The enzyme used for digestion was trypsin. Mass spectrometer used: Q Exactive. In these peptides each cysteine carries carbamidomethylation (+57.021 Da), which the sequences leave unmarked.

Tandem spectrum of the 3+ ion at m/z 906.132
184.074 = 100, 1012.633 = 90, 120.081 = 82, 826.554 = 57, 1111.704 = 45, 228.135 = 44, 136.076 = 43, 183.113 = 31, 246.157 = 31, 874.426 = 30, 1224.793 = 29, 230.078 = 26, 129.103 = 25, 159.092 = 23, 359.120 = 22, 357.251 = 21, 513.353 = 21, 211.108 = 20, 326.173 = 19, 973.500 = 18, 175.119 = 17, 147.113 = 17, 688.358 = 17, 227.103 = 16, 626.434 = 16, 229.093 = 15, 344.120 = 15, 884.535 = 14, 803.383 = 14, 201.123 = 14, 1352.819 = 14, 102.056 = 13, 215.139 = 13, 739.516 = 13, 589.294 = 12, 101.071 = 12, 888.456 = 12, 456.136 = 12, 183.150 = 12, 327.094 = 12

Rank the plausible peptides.
LNNDEIDSSDNFQLVWSLLRPLK - very strong, 99%

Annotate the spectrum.
147.113 [y1] | 357.251 [y3] | 513.353 [y4] | 626.434 [y5] | 739.516 [y6] | 826.554 [y7] | 1012.633 [y8] | 1111.704 [y9] | 1224.793 [y10] | 228.135 [b2] | 129.103 [y1-H2O] | 211.108 [b2-NH3] | 183.113 [internal SL-H2O] | 201.123 [internal SL] | 229.093 [internal NN] | 230.078 [internal ND] | 344.120 [internal NND] | 359.120 [internal NDE] | 101.071 [immonium Q] | 102.056 [immonium E] | 120.081 [immonium F] | 159.092 [immonium W]

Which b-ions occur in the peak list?
b2.